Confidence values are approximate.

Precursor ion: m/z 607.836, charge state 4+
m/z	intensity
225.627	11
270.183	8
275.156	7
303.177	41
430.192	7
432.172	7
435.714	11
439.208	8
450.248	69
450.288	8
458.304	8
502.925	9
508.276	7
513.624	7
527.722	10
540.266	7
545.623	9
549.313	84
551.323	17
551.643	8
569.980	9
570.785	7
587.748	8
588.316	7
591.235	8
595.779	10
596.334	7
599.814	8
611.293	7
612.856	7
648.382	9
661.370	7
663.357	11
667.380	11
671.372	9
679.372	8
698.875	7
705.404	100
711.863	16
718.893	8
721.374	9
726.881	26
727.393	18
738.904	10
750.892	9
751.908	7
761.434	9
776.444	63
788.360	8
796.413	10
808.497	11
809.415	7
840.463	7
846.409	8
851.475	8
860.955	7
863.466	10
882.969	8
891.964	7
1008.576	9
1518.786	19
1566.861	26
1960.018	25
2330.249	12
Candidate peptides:
#1 VLGAKPLEAEKSDNLSAGVVFQR	99%
PTMs: none
Elemental formula: C107H178N30O34
Monoisotopic mass: 2427.3122 Da
Share of listed intensity explained: 53%
Bonds covered: 12 of 22
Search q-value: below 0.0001
Protein match: TonB-dependent outer membrane receptor (CCNA_01738, A0A0H3C848)
Organism: Caulobacter vibrioides
Precursor neutral mass: 2427.315 Da
What each peak is:
225.627	11	y3²⁺
270.183	8	b3
275.156	7	y4²⁺
303.177	41	y2
430.192	7	SDNL internal
432.172	7	?
435.714	11	?
439.208	8	?
450.248	69	y3
450.288	8	?
458.304	8	?
502.925	9	?
508.276	7	?
513.624	7	?
527.722	10	?
540.266	7	PLEAE internal
545.623	9	?
549.313	84	y4
551.323	17	?
551.643	8	b16³⁺
569.980	9	?
570.785	7	?
587.748	8	?
588.316	7	?
591.235	8	?
595.779	10	?
596.334	7	?
599.814	8	?
611.293	7	?
612.856	7	?
648.382	9	y5
661.370	7	?
663.357	11	?
667.380	11	?
671.372	9	?
679.372	8	?
698.875	7	?
705.404	100	y6
711.863	16	?
718.893	8	?
721.374	9	?
726.881	26	b14²⁺
727.393	18	?
738.904	10	?
750.892	9	?
751.908	7	?
761.434	9	?
776.444	63	y7
788.360	8	?
796.413	10	?
808.497	11	b8
809.415	7	?
840.463	7	?
846.409	8	?
851.475	8	?
860.955	7	?
863.466	10	y8
882.969	8	?
891.964	7	?
1008.576	9	b10
1518.786	19	?
1566.861	26	?
1960.018	25	y18
2330.249	12	?

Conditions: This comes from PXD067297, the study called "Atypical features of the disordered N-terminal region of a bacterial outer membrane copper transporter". The sample is from Caulobacter vibrioides NA1000. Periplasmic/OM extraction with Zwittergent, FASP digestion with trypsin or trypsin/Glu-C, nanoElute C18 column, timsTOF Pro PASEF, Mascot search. The sample: strain: NA1000; medium: PYE. enzyme=trypsin. Mass spectrometer: timsTOF Pro.